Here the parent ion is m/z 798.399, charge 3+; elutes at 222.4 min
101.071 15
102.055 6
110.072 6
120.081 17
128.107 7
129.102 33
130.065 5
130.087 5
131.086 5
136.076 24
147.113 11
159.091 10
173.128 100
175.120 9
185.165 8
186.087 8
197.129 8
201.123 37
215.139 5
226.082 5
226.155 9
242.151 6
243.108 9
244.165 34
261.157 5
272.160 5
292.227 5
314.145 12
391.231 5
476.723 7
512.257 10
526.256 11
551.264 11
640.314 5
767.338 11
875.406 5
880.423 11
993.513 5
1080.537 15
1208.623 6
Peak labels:
mz,ion
147.11,y1 +K
244.17,y2 +P
391.23,y3 +F
551.26,y4 +C(cam)
767.34,y6 +TD
880.42,y7 +L
993.51,y8 +L
1080.54,y9 +S
1208.62,y10 +K
201.12,b2 +SI
272.16,b3 +A
129.10,y1-H2O
130.09,y1-NH3
226.16,y2-H2O
875.41,y14-NH3 2+
173.13,a2
186.09,internal-AN
197.13,internal-LT-H2O
215.14,internal-LT
242.15,internal-QI
243.11,internal-NQ
314.15,internal-ANQ
101.07,immonium Q
102.06,immonium E
120.08,immonium F
159.09,immonium W
Assignment: SIANQIQEDWKSLLTDC(cam)FPK - 0.99
PTMs: carbamidomethylation on C17
Intensity explained: 78%
Order taken from the database: S1-I2, N4-W10, T15-D16

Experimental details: Biological source: Homo sapiens. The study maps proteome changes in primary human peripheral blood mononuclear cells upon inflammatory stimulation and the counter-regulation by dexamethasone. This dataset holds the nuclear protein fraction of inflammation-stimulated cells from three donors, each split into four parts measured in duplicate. Experimental condition: material: peripheral blood mononuclear cells; treatment: inflammatory stimulation; extract: nuclear proteins; method: Q Exactive LC-MS/MS. Digestion of the proteins employed trypsin. Fragmentation technique: HCD.